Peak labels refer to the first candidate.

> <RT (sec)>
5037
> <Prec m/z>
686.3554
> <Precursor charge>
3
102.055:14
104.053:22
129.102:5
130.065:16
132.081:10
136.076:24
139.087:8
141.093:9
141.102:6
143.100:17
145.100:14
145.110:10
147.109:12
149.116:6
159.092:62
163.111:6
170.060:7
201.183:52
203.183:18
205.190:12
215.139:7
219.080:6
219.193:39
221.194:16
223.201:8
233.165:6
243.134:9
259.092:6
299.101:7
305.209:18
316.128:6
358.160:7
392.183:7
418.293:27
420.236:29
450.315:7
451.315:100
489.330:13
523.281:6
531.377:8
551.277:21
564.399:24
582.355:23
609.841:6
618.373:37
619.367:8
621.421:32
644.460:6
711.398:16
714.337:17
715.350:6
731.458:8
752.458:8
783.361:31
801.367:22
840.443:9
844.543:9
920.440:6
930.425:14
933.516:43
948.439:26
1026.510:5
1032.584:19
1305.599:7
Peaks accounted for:
102.055 → E immonium
104.053 → M immonium
136.076 → Y immonium
305.209 → cleaved tag
358.160 → int. LED
420.236 → b(1)
451.315 → y(1)
523.281 → a(2)
551.277 → b(2)
564.399 → y(2)
621.421 → y(3)
714.337 → b(3)
752.458 → y(4)
783.361 → b(4)-H2O
801.367 → b(4)
920.440 → a(5)
930.425 → b(5)-H2O
948.439 → b(5)
1305.599 → b(8)
Leading candidate: [+304.2054]-DMYSFLEDMGLK[+304.2054], 99%
Modified residues: an iTRAQ 8-plex tag on the N-terminus and an iTRAQ 8-plex tag on K12
Chemical formula: C78[13C]14H145N19[15N]2O27S2
Precursor mass error: -1.3 ppm
Matched intensity: 40%
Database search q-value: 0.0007
Protein: Alpha-2-macroglobulin (A2M, P01023)
Organism: Homo sapiens
Observed mass: 2056.044 Da
Order taken from the database: L6-D8

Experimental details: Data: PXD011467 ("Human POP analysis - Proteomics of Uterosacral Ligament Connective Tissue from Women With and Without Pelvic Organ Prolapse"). Taxon: Homo sapiens. Sample details: material: uterosacral ligament connective tissue. Proteins were proteolysed with trypsin. Which instrument? Q Exactive.